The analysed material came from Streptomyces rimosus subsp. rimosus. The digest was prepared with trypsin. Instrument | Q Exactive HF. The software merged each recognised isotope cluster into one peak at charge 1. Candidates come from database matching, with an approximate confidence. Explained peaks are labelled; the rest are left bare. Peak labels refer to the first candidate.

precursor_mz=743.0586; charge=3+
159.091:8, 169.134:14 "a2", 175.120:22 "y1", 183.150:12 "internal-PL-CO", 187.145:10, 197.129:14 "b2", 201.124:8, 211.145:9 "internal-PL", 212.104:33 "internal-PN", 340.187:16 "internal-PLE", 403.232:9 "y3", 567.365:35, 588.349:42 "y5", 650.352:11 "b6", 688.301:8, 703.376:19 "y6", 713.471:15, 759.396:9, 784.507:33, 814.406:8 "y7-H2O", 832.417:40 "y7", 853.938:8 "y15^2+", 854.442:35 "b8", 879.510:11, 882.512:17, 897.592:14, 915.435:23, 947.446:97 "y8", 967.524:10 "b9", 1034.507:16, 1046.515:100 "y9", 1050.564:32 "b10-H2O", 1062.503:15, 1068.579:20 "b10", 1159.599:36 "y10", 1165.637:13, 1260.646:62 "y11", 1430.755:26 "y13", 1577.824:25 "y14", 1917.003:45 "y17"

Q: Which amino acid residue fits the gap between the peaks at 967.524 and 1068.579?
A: It works out to 101.055, which fits threonine (T) (residue mass 101.048).

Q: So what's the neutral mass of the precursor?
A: M = (m/z − 1.00728) × 3 = 2226.154 Da.

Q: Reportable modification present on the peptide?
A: No, nothing to report.

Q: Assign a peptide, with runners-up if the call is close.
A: VPNPLEFGITIVDEDGKVER
Chance of being right: 99%

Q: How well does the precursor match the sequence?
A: m/z (calc) = 743.0583; error = +0.3 ppm.

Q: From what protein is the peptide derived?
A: D-glycero-alpha-D-manno-heptose 1-phosphate guanylyltransferase (hddC2, A0ABY3ZGF4), residues 135 to 154.

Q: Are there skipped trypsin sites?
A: Number missed: 1, directly after K17.

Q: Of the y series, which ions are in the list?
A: y1, y3, y5, y6, y7, y8, y9, y10, y11, y13, y14, y15 and y17.